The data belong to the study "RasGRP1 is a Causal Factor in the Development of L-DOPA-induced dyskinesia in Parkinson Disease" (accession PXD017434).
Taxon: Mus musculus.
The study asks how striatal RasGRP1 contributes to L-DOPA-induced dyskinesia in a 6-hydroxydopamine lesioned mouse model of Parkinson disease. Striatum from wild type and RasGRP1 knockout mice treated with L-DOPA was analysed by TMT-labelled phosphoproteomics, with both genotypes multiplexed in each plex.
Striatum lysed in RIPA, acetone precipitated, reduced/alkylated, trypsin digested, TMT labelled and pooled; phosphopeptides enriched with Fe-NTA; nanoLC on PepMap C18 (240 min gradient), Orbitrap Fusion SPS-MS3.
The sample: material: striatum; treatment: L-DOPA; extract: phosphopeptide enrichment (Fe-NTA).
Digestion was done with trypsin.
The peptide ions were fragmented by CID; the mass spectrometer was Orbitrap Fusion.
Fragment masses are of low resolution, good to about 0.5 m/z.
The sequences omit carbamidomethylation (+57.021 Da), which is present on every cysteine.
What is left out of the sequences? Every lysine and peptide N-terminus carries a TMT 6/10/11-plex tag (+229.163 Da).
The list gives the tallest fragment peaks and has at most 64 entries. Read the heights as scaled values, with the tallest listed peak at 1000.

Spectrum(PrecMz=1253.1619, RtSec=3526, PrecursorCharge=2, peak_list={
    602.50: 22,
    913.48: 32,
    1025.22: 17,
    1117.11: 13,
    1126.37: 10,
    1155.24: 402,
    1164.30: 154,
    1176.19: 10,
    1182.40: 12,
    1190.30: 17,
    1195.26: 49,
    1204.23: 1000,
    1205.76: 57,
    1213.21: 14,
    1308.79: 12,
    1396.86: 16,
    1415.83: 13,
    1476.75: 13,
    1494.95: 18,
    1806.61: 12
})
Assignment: EGAKS[Phospho]PAEAKS[Phospho]PEK (0.90)
Mods: phosphorylation on S5 and phosphorylation on S11
Formula: C92[13C]16H183N21[15N]4O37P2
Error: -0.3 ppm
Backbone bonds with an ion: 1 of 13
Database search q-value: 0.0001
Species: Mus musculus
Marked peaks:
m/z 1204.23: parent-H3PO4++
m/z 913.48: b5-H3PO4
m/z 602.50: y3
m/z 1396.86: y9-H3PO4